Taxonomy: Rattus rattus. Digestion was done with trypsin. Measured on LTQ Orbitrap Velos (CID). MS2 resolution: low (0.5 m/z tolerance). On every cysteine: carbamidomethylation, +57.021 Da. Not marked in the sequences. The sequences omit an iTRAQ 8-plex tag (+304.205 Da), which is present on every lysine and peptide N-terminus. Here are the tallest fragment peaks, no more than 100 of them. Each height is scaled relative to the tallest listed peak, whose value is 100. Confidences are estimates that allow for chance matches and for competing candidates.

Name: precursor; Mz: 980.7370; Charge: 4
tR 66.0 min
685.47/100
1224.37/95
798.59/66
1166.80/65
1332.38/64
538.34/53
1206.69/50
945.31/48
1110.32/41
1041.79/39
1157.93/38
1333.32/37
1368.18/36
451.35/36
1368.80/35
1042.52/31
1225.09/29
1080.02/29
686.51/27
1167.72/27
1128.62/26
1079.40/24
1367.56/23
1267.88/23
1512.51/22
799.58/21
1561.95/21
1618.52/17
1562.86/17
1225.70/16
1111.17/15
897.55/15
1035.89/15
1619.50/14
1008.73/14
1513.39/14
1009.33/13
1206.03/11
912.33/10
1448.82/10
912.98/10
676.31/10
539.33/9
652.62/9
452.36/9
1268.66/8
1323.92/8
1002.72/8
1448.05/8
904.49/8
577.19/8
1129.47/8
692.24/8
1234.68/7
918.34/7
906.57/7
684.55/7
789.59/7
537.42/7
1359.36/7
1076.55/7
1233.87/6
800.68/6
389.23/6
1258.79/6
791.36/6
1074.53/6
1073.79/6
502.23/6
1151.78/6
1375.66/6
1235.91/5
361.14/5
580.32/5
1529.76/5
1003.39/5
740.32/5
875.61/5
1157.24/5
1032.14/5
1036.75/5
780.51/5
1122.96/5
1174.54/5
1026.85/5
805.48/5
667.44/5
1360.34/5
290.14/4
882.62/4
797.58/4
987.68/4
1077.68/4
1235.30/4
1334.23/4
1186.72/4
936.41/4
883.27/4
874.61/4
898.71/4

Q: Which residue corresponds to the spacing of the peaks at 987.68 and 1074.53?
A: Spacing 86.85 -> serine (S), residue mass 87.03.

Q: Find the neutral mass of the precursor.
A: It is 3918.919 Da, since (m/z − 1.00728) × 4 gives that value.

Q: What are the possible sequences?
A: FYCVLSTEASEEDLNRLDSEACEVLFSK
How sure: confident

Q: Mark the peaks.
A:
  451.35 y(1)
  538.34 y(2)
  539.33 y(2)+i
  667.44 y(3)-H2O
  685.47 y(3)
  686.51 y(3)+i
  780.51 y(4)-H2O
  798.59 y(4)
  799.58 y(4)+i
  874.61 b(4)
  897.55 y(5)
  898.71 y(5)+i
  987.68 b(5)
  1008.73 y(6)-H2O
  1026.85 y(6)
  1032.14 b(15)²⁺
  1074.53 b(6)
  1110.32 b(16)²⁺
  1166.80 b(17)²⁺
  1186.72 y(7)
  1224.37 b(18)²⁺
  1267.88 b(19)²⁺
  1332.38 b(20)²⁺
  1367.56 b(21)²⁺
  1375.66 b(9)
  1512.51 b(23)²⁺
  1561.95 b(24)²⁺
  1618.52 b(25)²⁺

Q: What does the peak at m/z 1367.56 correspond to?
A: The peak at m/z 1367.56 comes from b(21)²⁺, that is, the first 21 residues (FYCVLSTEASEEDLNRLDSEA), charge 2+.

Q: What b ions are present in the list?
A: b4, b5, b6, b9, b15, b16, b17, b18, b19, b20, b21, b23, b24 and b25.